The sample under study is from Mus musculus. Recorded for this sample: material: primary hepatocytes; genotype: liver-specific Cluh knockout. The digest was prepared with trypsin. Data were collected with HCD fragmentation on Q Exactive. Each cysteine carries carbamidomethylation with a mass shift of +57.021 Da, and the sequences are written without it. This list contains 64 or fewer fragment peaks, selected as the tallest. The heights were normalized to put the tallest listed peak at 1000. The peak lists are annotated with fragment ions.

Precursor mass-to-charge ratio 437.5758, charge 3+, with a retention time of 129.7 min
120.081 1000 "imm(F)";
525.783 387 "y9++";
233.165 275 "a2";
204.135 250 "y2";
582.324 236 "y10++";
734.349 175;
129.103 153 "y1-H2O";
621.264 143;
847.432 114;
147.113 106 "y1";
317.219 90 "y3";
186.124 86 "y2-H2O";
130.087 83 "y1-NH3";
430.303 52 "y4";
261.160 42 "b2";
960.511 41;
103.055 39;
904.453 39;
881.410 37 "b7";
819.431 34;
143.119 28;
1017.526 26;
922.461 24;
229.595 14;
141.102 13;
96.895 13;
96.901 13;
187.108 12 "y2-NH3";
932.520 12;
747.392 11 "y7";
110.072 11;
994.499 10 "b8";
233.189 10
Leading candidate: FLFRDSDILGK (prob. 99%)
Modifications: none | Chemical formula: C61H95N15O17 | Calculated mass: 1309.7030 Da | Precursor mass error: +1.9 ppm | Specificity: one end was not made by the enzyme